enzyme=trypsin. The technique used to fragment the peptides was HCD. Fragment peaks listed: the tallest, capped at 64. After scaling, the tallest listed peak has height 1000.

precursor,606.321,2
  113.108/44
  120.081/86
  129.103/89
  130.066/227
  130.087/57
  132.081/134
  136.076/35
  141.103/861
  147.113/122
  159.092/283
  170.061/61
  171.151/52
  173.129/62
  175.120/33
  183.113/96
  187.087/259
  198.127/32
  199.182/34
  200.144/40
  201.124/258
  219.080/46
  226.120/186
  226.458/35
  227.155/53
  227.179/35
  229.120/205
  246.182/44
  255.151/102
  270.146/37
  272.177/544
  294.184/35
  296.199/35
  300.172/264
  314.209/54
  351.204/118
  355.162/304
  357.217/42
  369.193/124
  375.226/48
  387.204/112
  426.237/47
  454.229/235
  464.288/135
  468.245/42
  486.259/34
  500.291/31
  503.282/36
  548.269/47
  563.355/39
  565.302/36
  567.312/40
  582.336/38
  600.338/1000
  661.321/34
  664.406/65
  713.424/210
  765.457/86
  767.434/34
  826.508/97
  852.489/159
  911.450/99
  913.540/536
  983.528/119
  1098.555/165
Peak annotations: imm. F at 120.081 | y1-H2O at 129.103 | y1-NH3 at 130.087 | y1 at 147.113 | a2 at 201.124 | b2 at 229.120 | y2 at 294.184 | y3 at 351.204 | y4 at 464.288 | y5 at 563.355 | y6 at 664.406 | y7 at 765.457 | y8 at 852.489 | y9 at 983.528 | y10 at 1098.555
Peptide candidates:
1. IDMSTTVLGFK: 99%
Modified residues: none
Calculated monoisotopic mass: 1210.6268 Da
Explained intensity: 20%
Backbone bonds with an ion: 10 of 10
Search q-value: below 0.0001
Measured neutral mass: 1210.627 Da
Likely interfering peptide: LWSLLPQEVK, charge 2, m/z 606.85; its peaks: y2 at 246.182 | b2 at 300.172 | y3 at 375.226 | b3 at 387.204 | b4 at 500.291 | y4 at 503.282 | y5 at 600.338 | y6 at 713.424 | y7 at 826.508 | y8 at 913.540